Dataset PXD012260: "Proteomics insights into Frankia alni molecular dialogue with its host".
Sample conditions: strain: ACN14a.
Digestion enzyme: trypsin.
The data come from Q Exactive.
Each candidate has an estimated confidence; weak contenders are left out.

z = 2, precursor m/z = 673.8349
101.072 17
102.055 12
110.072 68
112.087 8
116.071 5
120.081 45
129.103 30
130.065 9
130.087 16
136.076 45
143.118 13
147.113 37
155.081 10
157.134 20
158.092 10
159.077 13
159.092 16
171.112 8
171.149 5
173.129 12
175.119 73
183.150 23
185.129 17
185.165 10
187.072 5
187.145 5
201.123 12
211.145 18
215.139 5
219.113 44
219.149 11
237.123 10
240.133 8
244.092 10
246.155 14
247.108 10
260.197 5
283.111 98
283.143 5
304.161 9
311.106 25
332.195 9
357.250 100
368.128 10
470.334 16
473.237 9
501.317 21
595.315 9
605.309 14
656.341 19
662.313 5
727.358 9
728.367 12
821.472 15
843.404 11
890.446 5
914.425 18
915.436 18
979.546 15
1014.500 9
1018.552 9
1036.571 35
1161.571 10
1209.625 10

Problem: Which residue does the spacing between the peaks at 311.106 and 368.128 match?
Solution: A gap of 57.022 fits glycine (G), residue mass 57.021.

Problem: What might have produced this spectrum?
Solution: M[+15.9949]YGGTSTYLPIK
Confidence: 99%

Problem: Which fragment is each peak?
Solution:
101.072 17 none
102.055 12 none
110.072 68 none
112.087 8 none
116.071 5 none
120.081 45 none
129.103 30 y1-H2O
130.065 9 none
130.087 16 y1-NH3
136.076 45 imm. Y
143.118 13 none
147.113 37 y1
155.081 10 none
157.134 20 none
158.092 10 none
159.077 13 none
159.092 16 none
171.112 8 none
171.149 5 none
173.129 12 none
175.119 73 none
183.150 23 none
185.129 17 none
185.165 10 none
187.072 5 none
187.145 5 none
201.123 12 none
211.145 18 none
215.139 5 none
219.113 44 none
219.149 11 none
237.123 10 none
240.133 8 none
244.092 10 none
246.155 14 none
247.108 10 b2-CH4SO
260.197 5 y2
283.111 98 a2
283.143 5 none
304.161 9 none
311.106 25 b2
332.195 9 none
357.250 100 y3
368.128 10 b3
470.334 16 y4
473.237 9 none
501.317 21 none
595.315 9 none
605.309 14 none
656.341 19 none
662.313 5 none
727.358 9 none
728.367 12 none
821.472 15 y7
843.404 11 none
890.446 5 none
914.425 18 none
915.436 18 none
979.546 15 y9
1014.500 9 none
1018.552 9 y10-H2O
1036.571 35 y10
1161.571 10 none
1209.625 10 none

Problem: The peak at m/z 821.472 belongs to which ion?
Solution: That's y7 at m/z 821.472, in other words the last 7 residues (STYLPIK), charge 1+.